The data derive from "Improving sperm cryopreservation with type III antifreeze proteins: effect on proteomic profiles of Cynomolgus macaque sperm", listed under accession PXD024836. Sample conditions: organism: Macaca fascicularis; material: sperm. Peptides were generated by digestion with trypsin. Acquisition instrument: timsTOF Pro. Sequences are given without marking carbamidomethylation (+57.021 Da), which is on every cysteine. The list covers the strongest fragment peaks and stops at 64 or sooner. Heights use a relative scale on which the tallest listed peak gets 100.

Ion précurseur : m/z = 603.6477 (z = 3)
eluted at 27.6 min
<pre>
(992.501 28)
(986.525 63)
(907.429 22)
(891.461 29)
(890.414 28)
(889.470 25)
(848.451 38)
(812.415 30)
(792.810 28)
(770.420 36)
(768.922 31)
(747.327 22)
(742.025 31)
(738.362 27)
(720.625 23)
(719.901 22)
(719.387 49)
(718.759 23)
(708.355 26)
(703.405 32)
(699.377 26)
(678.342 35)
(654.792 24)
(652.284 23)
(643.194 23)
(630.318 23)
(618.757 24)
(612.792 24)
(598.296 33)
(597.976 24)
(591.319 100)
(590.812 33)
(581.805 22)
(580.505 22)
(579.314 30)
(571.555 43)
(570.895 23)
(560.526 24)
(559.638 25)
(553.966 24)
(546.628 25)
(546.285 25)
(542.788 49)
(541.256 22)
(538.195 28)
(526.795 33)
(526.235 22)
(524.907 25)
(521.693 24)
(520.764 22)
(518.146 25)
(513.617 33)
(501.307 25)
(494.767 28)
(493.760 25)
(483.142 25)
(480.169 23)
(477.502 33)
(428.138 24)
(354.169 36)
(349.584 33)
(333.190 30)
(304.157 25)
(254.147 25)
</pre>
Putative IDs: {"GGGTVEKPPPGEGVTLWK": "probable"}
Mass error: -14.1 ppm
Backbone bonds with an ion: 8 of 17
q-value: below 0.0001
Measured neutral mass: 1807.921 Da
Order not fixed by the main ion series: E6-K7, G11-E12, G13-L16, W17-K18
Annotated peaks: 333.190 = y2, 703.405 = y6, 889.470 = y8, 986.525 = y9, 493.760 = y9^2+, 590.812 = y11^2+, 719.387 = y13^2+, 768.922 = y14^2+, 546.628 = y15^3+, 581.805 = y11-H2O^2+, 354.169 = b5-H2O, 708.355 = b8-H2O, 597.976 = parent-NH3^3+